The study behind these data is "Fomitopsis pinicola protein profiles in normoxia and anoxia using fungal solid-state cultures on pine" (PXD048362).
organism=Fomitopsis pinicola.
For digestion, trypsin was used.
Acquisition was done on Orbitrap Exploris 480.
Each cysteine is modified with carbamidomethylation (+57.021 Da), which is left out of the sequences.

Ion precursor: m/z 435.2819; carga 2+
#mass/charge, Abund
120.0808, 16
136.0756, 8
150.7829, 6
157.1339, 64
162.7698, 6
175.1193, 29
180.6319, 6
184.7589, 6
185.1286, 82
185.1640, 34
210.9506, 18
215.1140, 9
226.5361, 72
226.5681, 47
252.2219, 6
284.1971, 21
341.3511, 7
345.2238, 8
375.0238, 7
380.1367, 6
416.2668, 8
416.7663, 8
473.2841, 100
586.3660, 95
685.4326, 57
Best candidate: ALVIGALGR
Confidence in the match: very high
Calculated mass: 868.5494 Da; Explained intensity: 65%
Peak labels:
a(2) 157.1339
y(1) 175.1193
b(2) 185.1286
y(2)-NH3 215.1140
b(3) 284.1971
y(3) 345.2238
y(4) 416.2668
y(5) 473.2841
y(6) 586.3660
y(7) 685.4326